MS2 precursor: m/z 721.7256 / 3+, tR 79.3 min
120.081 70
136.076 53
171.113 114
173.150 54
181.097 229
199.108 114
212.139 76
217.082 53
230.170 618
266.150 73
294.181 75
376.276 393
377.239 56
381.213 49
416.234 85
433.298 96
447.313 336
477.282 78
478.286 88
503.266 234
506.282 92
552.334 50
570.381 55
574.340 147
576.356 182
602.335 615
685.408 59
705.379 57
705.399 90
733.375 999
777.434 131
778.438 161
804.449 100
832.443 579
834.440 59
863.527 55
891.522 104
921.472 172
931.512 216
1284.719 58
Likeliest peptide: [TMT6plex]-GESVMVVPTLSEEEAK[TMT6plex]
Confidence: 0.99
Modifications: a TMT 6/10/11-plex tag on the N-terminus and a TMT 6/10/11-plex tag on K16
Formula: C88[13C]8H161N19[15N]2O32S
Calculated monoisotopic mass: 2162.1546 Da
Precursor error: +0.2 ppm
Share of listed intensity explained: 78%
Cleavages seen: 12 of 15
Species: Mus musculus
Observed mass: 2162.155 Da
Order taken from the database: G1-E2, P8-L10
Interpreted peaks: b5 (733.375), whole tag (230.170), b4 (602.335), b6 (832.443), y1 (376.276), y2 (447.313), b3 (503.266), internal PT-H2O (181.097), b7 (931.512), y3 (576.356), y6 (921.472), a4 (574.340), internal PT-CO (171.113), internal PT (199.108), a6 (804.449), y4 (705.399), b2 (416.234), y5 (834.440), a5 (705.379), internal ES (217.082)

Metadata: The material is from Mus musculus. The peptides come from proteins digested with trypsin. Spectrometer: Q Exactive HF.